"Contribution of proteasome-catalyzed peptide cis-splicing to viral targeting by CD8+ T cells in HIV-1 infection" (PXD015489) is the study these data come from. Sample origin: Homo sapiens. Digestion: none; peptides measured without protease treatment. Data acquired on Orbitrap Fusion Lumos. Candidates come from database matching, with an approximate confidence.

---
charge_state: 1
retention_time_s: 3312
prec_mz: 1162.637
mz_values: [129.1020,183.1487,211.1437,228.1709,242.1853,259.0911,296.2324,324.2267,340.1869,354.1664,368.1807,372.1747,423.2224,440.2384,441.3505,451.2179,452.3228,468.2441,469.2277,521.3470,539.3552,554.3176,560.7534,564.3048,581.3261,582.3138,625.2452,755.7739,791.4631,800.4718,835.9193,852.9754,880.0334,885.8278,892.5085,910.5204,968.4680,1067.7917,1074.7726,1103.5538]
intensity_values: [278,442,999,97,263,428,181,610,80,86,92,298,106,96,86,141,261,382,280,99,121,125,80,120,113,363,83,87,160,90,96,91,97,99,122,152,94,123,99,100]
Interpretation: EEIPLIKSAY
Assignment confidence: 99%
Chemical formula: C54H87N11O17
Calculated mass: 1161.6281 Da
Bond coverage: 6 of 9
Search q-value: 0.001
From protein: Eukaryotic translation initiation factor 3 subunit A (EIF3A, Q14152)
Species: Homo sapiens
Measured neutral mass: 1161.630 Da
Fragment annotation:
324.23  int IPL
259.09  b2
468.24  y4
582.31  b5
372.17  b3
469.23  b4
452.32  int PLIK
791.46  y7
910.52  b8
554.32  a5
892.51  b8-H2O
539.36  int PLIKS
564.30  b5-H2O
581.33  y5
340.19  int EIP